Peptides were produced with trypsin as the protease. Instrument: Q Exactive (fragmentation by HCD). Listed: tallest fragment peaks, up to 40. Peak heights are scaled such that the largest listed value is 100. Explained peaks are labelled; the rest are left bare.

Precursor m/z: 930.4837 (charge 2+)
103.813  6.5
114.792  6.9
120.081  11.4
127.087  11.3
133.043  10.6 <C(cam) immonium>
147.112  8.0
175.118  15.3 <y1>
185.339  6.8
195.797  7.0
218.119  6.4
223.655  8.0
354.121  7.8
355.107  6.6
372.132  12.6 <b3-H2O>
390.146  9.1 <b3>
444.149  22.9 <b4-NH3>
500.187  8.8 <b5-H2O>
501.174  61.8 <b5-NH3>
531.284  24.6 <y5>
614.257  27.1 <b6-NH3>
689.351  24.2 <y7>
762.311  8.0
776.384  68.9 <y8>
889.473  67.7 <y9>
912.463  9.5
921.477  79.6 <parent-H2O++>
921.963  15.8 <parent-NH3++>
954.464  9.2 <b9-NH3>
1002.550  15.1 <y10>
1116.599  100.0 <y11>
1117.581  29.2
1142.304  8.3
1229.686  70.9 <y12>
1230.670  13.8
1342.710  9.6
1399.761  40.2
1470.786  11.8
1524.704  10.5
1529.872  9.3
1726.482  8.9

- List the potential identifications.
  QTC(+57.02)AGLINLLSGTGGLER, 99%

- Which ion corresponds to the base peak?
  mz=1116.599; ion=y11; description=the last 11 residues (NLLSGTGGLER), charge 1+

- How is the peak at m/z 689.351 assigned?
  m/z 689.351 = y7; the last 7 residues (GTGGLER), charge 1+.

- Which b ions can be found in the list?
  b3.